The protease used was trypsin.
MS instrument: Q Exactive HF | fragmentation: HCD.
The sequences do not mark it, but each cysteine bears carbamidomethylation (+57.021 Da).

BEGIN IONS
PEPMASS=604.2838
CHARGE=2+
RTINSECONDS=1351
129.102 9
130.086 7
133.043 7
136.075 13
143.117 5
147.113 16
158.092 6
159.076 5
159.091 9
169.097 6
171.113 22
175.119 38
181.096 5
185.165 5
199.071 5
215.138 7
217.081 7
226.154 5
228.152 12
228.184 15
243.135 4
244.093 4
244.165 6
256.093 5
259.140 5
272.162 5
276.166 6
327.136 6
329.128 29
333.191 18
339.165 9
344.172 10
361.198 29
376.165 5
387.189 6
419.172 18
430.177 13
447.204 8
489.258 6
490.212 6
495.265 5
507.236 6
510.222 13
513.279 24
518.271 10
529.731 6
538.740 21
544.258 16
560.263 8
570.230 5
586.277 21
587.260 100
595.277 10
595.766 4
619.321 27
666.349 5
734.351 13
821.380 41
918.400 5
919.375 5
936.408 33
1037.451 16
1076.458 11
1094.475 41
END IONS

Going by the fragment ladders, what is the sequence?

For the precursor at m/z 604.2838 in charge state 2+, the neutral mass is 1206.553 Da.

y ladder, read from the C-terminal end, beginning with water plus a proton (19.018):
y1 147.113: +128.095 = K
y2 333.191: +186.078 = W
y4 518.271: +185.080 = a gap, perhaps A + N, or G + Q
y5 619.321: +101.050 = T
y6 734.351: +115.030 = D
y7 821.380: +87.029 = S
y8 936.408: +115.028 = D
y9 1037.451: +101.043 = T
y10 1094.475: +57.024 = G
From the last y ion up to MH+: 113.09 = L/I

b ions, from the N-terminus, starting at a proton (1.007):
b2 171.113: +170.106 = a gap, perhaps A + V, or G + L/I
b3 272.162: +101.049 = T
b4 387.189: +115.027 = D

Putting the steps together: LGTDSDT[185.080]WK. This is not a full sequence. I and L are not distinguished.

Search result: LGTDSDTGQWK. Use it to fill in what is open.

185.080 = GQ (calculated 185.080)
The whole peptide comes to 1206.552 Da, against 1206.553 measured.

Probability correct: 99%
Annotated peaks: 147.113 -> y1, 333.191 -> y2, 518.271 -> y4, 619.321 -> y5, 734.351 -> y6, 821.380 -> y7, 936.408 -> y8, 1037.451 -> y9, 1094.475 -> y10, 171.113 -> b2, 272.162 -> b3, 387.189 -> b4, 129.102 -> y1-H2O, 130.086 -> y1-NH3, 918.400 -> y8-H2O, 919.375 -> y8-NH3, 510.222 -> y9-H2O++, 1076.458 -> y10-H2O, 538.740 -> y10-H2O++, 143.117 -> a2, 244.165 -> a3, 595.277 -> prec-H2O++, 595.766 -> prec-NH3++, 159.076 -> GT internal, 199.071 -> TD-H2O internal, 217.081 -> TD internal, 159.091 -> immonium W